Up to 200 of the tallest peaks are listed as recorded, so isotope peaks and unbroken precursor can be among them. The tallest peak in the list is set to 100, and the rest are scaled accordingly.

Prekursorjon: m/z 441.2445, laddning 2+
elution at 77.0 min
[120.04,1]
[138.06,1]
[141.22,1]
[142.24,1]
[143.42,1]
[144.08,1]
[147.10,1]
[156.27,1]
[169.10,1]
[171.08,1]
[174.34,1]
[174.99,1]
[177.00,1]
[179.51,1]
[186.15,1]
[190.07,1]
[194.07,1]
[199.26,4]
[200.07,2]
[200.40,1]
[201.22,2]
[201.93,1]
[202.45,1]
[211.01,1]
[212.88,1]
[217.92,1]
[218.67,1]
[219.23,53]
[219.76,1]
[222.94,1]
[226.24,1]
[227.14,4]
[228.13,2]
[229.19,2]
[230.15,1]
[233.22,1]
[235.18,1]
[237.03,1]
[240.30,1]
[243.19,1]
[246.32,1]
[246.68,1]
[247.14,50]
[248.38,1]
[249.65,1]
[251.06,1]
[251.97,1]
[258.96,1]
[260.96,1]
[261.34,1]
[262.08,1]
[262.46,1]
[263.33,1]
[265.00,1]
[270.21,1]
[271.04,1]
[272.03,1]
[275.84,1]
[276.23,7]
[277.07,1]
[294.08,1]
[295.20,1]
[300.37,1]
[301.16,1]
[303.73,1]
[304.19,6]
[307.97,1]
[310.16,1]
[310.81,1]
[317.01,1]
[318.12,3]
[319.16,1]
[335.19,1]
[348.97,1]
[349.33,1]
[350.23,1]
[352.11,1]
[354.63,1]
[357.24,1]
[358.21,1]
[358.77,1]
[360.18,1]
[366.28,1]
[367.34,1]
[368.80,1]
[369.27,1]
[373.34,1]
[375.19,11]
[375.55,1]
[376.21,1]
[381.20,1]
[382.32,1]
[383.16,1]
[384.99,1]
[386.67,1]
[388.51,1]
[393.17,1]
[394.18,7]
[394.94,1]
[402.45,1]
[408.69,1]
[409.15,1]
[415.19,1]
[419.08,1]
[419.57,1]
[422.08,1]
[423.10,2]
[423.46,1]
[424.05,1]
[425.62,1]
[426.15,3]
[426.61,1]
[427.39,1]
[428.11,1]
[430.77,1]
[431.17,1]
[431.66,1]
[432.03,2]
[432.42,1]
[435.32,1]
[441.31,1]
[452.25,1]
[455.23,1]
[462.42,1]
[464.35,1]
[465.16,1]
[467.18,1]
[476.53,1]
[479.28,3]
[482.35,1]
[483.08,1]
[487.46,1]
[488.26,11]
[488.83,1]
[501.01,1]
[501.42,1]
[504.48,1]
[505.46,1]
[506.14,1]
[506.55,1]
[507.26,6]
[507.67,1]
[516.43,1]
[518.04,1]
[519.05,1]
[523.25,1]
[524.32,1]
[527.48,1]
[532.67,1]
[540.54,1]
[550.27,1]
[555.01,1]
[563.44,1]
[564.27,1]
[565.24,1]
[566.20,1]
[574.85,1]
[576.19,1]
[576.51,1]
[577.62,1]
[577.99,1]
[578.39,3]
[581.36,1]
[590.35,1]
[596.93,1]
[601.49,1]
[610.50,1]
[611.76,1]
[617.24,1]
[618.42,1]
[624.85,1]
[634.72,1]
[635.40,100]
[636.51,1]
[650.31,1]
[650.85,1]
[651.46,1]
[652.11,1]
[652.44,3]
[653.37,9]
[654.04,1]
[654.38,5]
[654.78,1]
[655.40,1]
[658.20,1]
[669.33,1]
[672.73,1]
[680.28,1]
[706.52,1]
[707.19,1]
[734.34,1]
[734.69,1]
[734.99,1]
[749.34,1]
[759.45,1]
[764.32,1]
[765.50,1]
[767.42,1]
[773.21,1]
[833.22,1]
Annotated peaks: 304.19 y2; 375.19 y3; 488.26 y4; 635.40 y5; 318.12 y5²⁺; 247.14 b2; 394.18 b3; 507.26 b4; 578.39 b5; 229.19 b2-H2O; 219.23 a2; 479.28 a4; 636.51 y5 M+1
Matches:
  FVFLAER, probability 0.99
Molecular formula: C43H64N10O10; Mass error: -7.1 ppm; Share of listed intensity explained: 68%; Bond coverage: 4 of 6; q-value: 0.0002; Protein match: Uncharacterized protein (AB1Y20_003908, A0AB34J558); Organism: Prymnesium parvum; Precursor neutral mass: 880.474 Da

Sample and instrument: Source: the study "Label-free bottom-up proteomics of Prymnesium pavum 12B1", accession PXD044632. Derived from Prymnesium parvum. Recorded for this sample: strain: 12B1; material: lyophilized cell pellet; extract: tryptic peptides (urea/SDS lysate). The digestion used trypsin. Precursors were fragmented using CID; instrument: Orbitrap Fusion. Fragment masses are of low resolution, good to about 0.5 m/z.